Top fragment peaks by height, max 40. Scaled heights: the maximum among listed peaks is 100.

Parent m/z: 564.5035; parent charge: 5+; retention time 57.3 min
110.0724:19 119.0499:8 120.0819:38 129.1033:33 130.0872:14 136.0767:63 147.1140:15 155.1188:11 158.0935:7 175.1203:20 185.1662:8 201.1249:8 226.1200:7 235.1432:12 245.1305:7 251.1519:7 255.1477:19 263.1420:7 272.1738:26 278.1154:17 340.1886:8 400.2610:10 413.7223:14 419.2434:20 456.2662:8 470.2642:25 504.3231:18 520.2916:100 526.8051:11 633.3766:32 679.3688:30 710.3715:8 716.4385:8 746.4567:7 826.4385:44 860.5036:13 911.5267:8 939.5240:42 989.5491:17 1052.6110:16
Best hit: RHINSAFLIYNAADDKENLITFPR [almost certain]
Monoisotopic mass: 2817.4562 Da; Matched intensity: 78%; Cleavages seen: 12 of 23; From protein: Acetyl-coenzyme A thioesterase (ACOT12, Q8WYK0); Protein's organism: Homo sapiens; Neutral mass: 2817.481 Da
Peaks accounted for: 110.07 imm(H), 120.08 imm(F), 136.08 imm(Y), 158.09 y1-NH3, 175.12 y1, 245.13 int. FP, 251.15 int. HI, 255.15 y2-NH3, 272.17 y2, 278.12 int. YN, 340.19 b6^2, 413.72 b7^2, 419.24 y3, 470.26 b8^2, 520.29 y4, 526.81 b9^2, 633.38 y5, 679.37 b6, 746.46 y6, 826.44 b7, 860.50 y7, 911.53 a8, 939.52 b8, 989.55 y8, 1052.61 b9

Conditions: The sample analysed here came from Homo sapiens. Precursors were fragmented using HCD.